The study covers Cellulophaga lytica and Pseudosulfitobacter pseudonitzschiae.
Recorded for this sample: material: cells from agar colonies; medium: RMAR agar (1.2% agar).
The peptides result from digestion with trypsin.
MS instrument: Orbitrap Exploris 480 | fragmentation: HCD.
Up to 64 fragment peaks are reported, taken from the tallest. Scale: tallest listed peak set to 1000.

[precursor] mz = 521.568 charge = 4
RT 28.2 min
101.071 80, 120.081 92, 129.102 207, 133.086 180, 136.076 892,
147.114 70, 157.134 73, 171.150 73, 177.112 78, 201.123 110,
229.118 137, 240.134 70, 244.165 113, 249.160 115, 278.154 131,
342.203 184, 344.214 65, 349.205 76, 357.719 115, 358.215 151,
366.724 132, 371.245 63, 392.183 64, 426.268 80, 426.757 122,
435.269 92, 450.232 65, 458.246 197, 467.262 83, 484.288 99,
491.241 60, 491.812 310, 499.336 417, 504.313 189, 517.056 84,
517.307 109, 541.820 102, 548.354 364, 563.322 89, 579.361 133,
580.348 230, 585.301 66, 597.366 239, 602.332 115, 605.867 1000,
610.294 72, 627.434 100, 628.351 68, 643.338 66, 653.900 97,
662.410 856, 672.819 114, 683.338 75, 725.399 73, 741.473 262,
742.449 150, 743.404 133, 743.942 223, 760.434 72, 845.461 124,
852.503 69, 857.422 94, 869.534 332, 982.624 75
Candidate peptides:
1. QKINLYLDLIQNKPVRK - 0.99
Chemical formula: C95H163N27O25; Bond coverage: 11 of 16; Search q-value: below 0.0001; Precursor neutral mass: 2082.243 Da; Stretches of unproven order: Q1-N4, P14-R16
What each peak is: 101.071 a1 | 120.081 b2-H2O++ | 129.102 y1-H2O | 136.076 imm. Y | 147.114 y1 | 177.112 b3-NH3++ | 201.123 internal-LD-CO | 229.118 internal-LD | 240.134 b2-NH3 | 342.203 internal-LDL | 371.245 y6++ | 392.183 internal-YLD | 426.757 y7-NH3++ | 435.269 y7++ | 467.262 b4-NH3 | 484.288 b4 | 491.812 y8++ | 499.336 y4 | 517.307 prec-NH3++++ | 548.354 y9++ | 579.361 b5-H2O | 580.348 b5-NH3 | 597.366 b5 | 605.867 y10++ | 627.434 y5 | 653.900 y11-NH3++ | 662.410 y11++ | 741.473 y6 | 743.404 b6-NH3 | 743.942 y12++ | 760.434 b6 | 852.503 y7-NH3 | 869.534 y7 | 982.624 y8